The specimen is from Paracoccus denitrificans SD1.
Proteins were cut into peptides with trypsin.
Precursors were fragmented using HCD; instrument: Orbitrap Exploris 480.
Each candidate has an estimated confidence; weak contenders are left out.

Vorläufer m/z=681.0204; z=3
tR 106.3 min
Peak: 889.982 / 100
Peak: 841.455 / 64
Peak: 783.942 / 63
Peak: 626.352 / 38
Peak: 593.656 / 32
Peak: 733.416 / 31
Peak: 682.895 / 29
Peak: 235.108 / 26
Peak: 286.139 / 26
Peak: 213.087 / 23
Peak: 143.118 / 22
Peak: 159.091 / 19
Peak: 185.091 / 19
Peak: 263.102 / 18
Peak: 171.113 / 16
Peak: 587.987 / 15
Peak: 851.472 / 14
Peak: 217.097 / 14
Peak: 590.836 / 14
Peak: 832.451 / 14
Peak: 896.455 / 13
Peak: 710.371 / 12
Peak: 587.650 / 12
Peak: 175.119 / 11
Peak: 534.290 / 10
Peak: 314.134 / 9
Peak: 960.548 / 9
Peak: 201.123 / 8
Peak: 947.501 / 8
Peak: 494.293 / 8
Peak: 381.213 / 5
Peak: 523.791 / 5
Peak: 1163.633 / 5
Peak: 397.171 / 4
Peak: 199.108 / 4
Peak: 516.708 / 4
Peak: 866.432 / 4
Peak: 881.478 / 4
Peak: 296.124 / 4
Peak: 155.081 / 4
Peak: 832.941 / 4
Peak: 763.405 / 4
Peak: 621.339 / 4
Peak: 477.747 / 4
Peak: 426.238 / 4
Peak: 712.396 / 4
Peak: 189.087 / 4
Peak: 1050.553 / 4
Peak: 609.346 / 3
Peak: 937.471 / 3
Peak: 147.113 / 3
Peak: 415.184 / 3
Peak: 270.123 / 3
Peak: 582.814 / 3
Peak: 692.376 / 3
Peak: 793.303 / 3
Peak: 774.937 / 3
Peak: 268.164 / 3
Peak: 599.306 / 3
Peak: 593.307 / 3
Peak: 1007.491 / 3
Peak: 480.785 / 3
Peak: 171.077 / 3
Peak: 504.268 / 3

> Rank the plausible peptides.
FDPDTTLAILAGFAYNRR (very high)

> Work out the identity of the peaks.
175.119 y1 | 185.091 internal DP-CO | 213.087 internal DP | 235.108 a2 | 263.102 b2 | 296.124 internal PDT-H2O | 314.134 internal PDT | 415.184 internal PDTT | 477.747 y8 2+ | 534.290 y9 2+ | 590.836 y10 2+ | 593.656 y16 3+ | 599.306 internal PDTTLA | 626.352 y11 2+ | 682.895 y12 2+ | 733.416 y13 2+ | 774.937 y14-H2O 2+ | 783.942 y14 2+ | 832.451 y15-H2O 2+ | 832.941 y15-NH3 2+ | 841.455 y15 2+ | 866.432 y7-NH3 | 881.478 y16-NH3 2+ | 889.982 y16 2+ | 937.471 y8-NH3 | 947.501 y17 2+ | 1050.553 y9-NH3 | 1163.633 y10-NH3